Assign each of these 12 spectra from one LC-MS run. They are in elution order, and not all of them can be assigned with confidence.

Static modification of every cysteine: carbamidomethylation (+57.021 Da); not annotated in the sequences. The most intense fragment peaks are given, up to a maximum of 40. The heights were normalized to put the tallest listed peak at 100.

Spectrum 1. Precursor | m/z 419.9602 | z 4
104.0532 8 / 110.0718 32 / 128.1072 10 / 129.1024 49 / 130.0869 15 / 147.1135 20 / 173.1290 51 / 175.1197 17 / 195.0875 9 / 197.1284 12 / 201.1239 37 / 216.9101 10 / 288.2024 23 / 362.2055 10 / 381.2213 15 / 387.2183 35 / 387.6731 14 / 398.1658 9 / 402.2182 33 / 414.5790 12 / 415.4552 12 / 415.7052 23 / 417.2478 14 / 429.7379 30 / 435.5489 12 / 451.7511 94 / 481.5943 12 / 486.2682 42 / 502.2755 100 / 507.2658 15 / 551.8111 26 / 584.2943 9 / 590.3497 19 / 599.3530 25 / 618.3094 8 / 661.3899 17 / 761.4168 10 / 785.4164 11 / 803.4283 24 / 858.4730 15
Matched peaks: 175.1197 [y1 +R], 288.2024 [y2 +I], 417.2478 [y3 +E], 761.4168 [y6 +SEK], 858.4730 [y7 +P], 429.7379 [y7^2+], 584.2943 [y10^2+ +N[Deamidated]GH], 435.5489 [y11^3+ +H], 415.4552 [prec-18^4+], 415.7052 [prec-17^4+], 104.0532 [imm(M)], 110.0718 [imm(H)]
Possible identities:
* QLMHN[Deamidated]GHPSEKEIR	95%

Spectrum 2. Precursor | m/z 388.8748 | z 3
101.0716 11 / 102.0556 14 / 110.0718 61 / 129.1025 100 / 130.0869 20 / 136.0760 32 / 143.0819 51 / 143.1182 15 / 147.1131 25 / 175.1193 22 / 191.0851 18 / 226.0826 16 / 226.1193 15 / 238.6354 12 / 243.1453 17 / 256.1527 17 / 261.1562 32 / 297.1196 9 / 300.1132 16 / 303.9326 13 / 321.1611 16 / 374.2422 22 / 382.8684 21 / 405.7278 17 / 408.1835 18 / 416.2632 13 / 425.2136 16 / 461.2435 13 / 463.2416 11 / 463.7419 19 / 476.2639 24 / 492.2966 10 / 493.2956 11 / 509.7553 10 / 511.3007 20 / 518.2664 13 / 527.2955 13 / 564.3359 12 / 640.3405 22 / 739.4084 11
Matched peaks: 147.1131 [y1 +K], 261.1562 [y2 +N], 374.2422 [y3 +I], 511.3007 [y4 +H], 256.1527 [y4^2+], 640.3405 [y5 +E], 739.4084 [y6 +V], 405.7278 [y7^2+ +A], 461.2435 [y8^2+ +Q[Ammonia-loss]], 509.7553 [b10^2+], 130.0869 [y1-17], 243.1453 [y2-18], 226.1193 [b3-18], 408.1835 [b5-18], 129.1025 [a2], 382.8684 [prec-18^3+], 102.0556 [imm(E)], 110.0718 [imm(H)]
Possible identities:
* GVSQ[Ammonia-loss]AVEHINK	75%

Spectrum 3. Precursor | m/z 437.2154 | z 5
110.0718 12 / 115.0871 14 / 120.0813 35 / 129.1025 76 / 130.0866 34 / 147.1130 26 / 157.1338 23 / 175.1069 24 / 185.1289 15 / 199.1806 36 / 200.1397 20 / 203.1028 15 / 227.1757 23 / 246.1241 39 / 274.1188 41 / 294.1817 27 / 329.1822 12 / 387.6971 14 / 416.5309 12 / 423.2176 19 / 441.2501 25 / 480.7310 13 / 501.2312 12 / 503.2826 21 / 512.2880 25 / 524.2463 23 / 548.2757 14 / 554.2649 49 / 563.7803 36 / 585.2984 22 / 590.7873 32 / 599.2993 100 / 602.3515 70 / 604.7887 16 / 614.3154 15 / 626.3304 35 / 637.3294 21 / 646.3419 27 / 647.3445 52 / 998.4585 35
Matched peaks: 147.1130 [y1 +K], 294.1817 [y2 +F], 423.2176 [y3 +E], 129.1025 [y1-18], 130.0866 [y1-17], 115.0871 [a2], 110.0718 [imm(H)], 120.0813 [imm(F)]
Possible identities:
* AATADLEQYDRTRHEEFK isolated at M+2	60%

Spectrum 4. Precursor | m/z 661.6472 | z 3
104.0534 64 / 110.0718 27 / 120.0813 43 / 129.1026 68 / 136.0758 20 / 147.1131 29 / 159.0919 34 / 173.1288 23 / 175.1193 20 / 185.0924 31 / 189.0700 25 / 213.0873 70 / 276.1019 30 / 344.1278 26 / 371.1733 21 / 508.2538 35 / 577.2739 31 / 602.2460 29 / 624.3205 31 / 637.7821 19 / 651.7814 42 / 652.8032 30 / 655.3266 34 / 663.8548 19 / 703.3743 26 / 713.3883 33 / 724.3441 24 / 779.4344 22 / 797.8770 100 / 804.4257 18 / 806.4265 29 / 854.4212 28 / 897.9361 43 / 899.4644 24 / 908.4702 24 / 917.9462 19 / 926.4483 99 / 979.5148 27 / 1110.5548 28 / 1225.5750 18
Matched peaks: 703.3743 [y7], 804.4257 [y8 +T], 724.3441 [y13^2+], 797.8770 [y14^2+ +F], 854.4212 [y15^2+ +I], 897.9361 [y16^2+ +S], 926.4483 [y17^2+ +G], 189.0700 [b2 +MG], 276.1019 [b3 +S], 371.1733 [b4-18], 104.0534 [imm(M)], 120.0813 [imm(F)]
Possible identities:
* MGSIFDREDQTSSRPGSL	90%

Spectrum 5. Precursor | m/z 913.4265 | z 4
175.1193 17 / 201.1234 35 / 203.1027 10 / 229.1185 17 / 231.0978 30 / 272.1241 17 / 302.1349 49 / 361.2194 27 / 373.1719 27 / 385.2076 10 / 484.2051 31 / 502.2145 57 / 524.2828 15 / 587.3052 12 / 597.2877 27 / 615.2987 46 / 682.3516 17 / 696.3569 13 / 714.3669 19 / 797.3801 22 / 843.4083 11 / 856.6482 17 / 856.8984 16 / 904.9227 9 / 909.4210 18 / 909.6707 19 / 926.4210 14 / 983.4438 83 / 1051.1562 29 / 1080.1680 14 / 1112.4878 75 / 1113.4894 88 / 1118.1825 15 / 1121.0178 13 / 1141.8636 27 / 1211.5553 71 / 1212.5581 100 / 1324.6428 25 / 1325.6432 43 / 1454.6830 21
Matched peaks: 175.1193 [y1 +R], 229.1185 [b2 +DI], 502.2145 [b5 +AN[Deamidated]S], 843.4083 [y7-18], 484.2051 [b5-18], 201.1234 [a2]
Possible identities:
* DIAN[Deamidated]SPHELYRNNYATMRPDSTEIDQDTINR	20%
* DIANSPHELYRNN[Deamidated]YATMRPDSTEIDQDTINR	5%
* DIANSPHELYRN[Deamidated]NYATMRPDSTEIDQDTINR	5%
* DIANSPHELYRNNYATMRPDSTEIDQDTIN[Deamidated]R	5%

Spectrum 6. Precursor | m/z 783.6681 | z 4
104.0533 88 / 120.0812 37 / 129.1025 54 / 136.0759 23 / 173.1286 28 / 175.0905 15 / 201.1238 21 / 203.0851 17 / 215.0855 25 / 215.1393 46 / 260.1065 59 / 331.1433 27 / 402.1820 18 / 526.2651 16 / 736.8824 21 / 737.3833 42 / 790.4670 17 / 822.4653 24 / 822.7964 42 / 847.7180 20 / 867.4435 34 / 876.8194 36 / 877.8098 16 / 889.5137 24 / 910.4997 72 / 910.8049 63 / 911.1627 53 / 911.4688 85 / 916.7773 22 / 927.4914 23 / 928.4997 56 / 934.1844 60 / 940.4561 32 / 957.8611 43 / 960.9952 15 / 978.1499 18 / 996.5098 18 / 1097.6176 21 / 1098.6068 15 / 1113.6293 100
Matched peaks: 1113.6293 [y10], 790.4670 [y14^2+], 889.5137 [y16^2+ +PT], 1097.6176 [y20^2+], 822.4653 [y23^3+ +SAL], 876.8194 [y24^3+ +Y], 910.4997 [y25^3+ +T], 934.1844 [y26^3+ +A], 957.8611 [y27^3+ +A], 260.1065 [b3 +GAM], 331.1433 [b4 +A], 402.1820 [b5 +A], 173.1286 [internal SI-28], 175.0905 [internal AM-28], 201.1238 [internal SI], 203.0851 [internal AM], 104.0533 [imm(M)], 136.0759 [imm(Y)], 822.7964 [y23^3+ 13C]
Possible identities:
* GAMAATYSALNSSKPTPQLKPIESSILAQR isolated at M+1	70%
* GAMAATYSALN[Deamidated]SSKPTPQLKPIESSILAQR	10%

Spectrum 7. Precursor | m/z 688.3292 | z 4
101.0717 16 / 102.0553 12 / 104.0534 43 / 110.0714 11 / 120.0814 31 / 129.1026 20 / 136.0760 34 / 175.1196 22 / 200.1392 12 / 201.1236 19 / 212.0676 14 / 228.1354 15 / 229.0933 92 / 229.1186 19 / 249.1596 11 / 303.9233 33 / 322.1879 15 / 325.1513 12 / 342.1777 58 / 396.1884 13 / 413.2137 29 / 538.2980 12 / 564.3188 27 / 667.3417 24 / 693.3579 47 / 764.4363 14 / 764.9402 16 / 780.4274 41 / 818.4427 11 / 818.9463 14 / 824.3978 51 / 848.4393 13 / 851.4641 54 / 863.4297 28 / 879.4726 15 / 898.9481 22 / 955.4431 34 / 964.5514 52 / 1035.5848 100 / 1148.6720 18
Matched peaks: no ion series assigned
Possible identities: none found

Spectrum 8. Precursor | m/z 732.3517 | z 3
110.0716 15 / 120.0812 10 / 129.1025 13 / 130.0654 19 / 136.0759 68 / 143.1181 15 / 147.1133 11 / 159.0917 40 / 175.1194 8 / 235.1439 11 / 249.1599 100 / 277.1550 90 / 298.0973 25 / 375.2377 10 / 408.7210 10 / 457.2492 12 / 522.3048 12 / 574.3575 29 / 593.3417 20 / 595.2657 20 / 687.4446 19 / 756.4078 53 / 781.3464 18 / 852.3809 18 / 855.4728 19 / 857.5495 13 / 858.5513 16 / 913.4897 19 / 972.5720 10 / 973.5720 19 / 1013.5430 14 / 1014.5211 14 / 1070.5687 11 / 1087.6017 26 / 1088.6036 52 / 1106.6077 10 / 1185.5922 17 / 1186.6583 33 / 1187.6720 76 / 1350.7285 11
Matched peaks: 175.1194 [y1 +R], 375.2377 [y3 +SL], 522.3048 [y4 +F], 593.3417 [y5 +A], 756.4078 [y6 +Y], 855.4728 [y7 +V], 1013.5430 [y9 +GT], 1070.5687 [y10 +G], 1185.5922 [y11 +N[Deamidated]], 298.0973 [b2 +HC], 595.2657 [b5 +PSL], 781.3464 [b6 +W], 852.3809 [b7 +A], 110.0716 [imm(H)], 120.0812 [imm(F)], 136.0759 [imm(Y)], 159.0917 [imm(W)]
Possible identities:
* HCPSLWAGTN[Deamidated]GGTVYAFSLR	98%

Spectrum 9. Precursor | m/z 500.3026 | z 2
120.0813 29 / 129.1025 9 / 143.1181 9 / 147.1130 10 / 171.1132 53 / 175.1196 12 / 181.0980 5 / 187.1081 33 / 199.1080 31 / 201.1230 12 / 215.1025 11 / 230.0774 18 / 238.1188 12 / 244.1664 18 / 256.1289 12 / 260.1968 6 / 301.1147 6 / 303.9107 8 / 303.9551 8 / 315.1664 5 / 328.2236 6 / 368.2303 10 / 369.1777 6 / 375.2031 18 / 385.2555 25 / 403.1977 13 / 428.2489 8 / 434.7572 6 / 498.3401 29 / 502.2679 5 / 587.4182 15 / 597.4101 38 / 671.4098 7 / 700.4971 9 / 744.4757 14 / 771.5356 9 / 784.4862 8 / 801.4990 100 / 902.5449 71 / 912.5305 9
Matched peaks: 175.1196 [y1 +R], 385.2555 [y3 +PI], 498.3401 [y4 +L], 597.4101 [y5 +V], 744.4757 [y6 +F], 801.4990 [y7 +G], 902.5449 [y8 +T], 199.1080 [b2 +PT], 256.1289 [b3 +G], 403.1977 [b4 +F], 502.2679 [b5 +V], 368.2303 [y3-17], 181.0980 [b2-18], 238.1188 [b3-18], 171.1132 [a2], 375.2031 [a4], 120.0813 [imm(F)]
Possible identities:
* PTGFVLPIR	99%

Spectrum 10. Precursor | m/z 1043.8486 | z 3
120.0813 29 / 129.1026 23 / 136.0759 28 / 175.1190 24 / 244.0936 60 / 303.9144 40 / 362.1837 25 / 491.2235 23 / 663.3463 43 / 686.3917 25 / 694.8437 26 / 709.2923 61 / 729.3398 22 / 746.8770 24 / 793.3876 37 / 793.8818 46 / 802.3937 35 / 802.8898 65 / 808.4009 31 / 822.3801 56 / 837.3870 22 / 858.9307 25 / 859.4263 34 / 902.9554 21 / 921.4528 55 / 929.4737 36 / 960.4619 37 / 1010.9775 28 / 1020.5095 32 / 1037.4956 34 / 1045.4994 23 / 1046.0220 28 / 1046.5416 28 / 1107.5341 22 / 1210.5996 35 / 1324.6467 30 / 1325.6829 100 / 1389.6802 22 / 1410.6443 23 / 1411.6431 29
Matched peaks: 175.1190 [y1 +R], 686.3917 [y6], 929.4737 [y8 +NE], 1325.6829 [y12], 663.3463 [y12^2+], 1324.6467 [y23^2+], 729.3398 [b13^2+], 1210.5996 [y11-18], 837.3870 [b15-18^2+], 120.0813 [imm(F)]
Possible identities:
* NGNPVAEN[Deamidated]FRVEEFSLPDALNEGQVQVR	35%
* N[Deamidated]GNPVAENFRVEEFSLPDALNEGQVQVR	10%

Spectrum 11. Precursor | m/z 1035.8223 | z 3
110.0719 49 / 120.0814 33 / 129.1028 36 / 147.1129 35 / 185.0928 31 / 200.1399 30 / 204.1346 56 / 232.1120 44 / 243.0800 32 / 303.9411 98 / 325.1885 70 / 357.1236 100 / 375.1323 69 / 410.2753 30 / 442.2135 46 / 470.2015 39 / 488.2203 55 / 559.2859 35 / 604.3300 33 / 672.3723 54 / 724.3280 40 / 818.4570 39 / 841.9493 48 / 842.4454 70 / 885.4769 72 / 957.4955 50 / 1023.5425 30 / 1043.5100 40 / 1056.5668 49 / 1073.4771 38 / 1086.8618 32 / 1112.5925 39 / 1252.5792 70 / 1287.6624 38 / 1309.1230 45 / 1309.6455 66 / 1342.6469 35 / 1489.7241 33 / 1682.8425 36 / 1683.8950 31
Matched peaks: 147.1129 [y1 +K], 604.3300 [y5], 818.4570 [y7 +TL], 1112.5925 [y9 +FF], 1342.6469 [y11 +DD], 1489.7241 [y12 +F], 1252.5792 [y21^2+], 1309.1230 [y22^2+ +I], 375.1323 [b3 +EMN], 488.2203 [b4 +L], 129.1028 [y1-18], 243.0800 [b2-18], 357.1236 [b3-18], 470.2015 [b4-18], 110.0719 [imm(H)], 120.0814 [imm(F)]
Possible identities:
* EMNLIATDAEHVYQFDDFFTLQDTLK isolated at M+1	90%

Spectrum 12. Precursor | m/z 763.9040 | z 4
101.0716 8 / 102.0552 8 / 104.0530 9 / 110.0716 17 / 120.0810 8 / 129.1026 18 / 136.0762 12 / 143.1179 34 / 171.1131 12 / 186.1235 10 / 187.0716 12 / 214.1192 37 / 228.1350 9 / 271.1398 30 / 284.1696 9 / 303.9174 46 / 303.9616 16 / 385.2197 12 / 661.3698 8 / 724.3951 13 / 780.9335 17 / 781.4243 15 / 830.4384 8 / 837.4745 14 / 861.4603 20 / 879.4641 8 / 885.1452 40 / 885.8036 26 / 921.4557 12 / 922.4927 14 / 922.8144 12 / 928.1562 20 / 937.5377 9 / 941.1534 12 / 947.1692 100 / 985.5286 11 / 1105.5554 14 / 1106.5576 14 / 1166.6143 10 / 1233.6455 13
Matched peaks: 284.1696 [y2 +HK], 385.2197 [y3 +T], 661.3698 [y5 +YL], 1105.5554 [y9], 1233.6455 [y10 +K], 724.3951 [y12^2+ +TI], 780.9335 [y13^2+ +I], 837.4745 [y14^2+ +L], 937.5377 [y16^2+ +SI], 861.4603 [y23^3+], 885.1452 [y24^3+ +A], 928.1562 [y25^3+ +E], 947.1692 [y26^3+ +G], 214.1192 [b2 +[Carbamyl]-GL], 271.1398 [b3 +G], 129.1026 [y1-18], 186.1235 [a2], 143.1179 [internal LG-28], 171.1131 [internal LG], 187.0716 [internal GE], 101.0716 [imm(Q)], 102.0552 [imm(E)], 110.0716 [imm(H)], 136.0762 [imm(Y)], 1106.5576 [y9 13C]
Possible identities:
* [Carbamyl]-GLGEAGGHSQIESILITIKDDTIYLTHK	30%

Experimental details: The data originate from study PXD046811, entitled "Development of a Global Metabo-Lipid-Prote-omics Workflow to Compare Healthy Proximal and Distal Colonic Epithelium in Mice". Organism: Mus musculus. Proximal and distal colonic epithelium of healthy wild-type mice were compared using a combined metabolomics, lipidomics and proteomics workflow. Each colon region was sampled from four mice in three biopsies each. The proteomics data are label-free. Experimental condition: genotype: wild type; health: healthy. The peptides result from digestion with trypsin. Acquisition details: instrument Q Exactive HF-X, fragmentation HCD.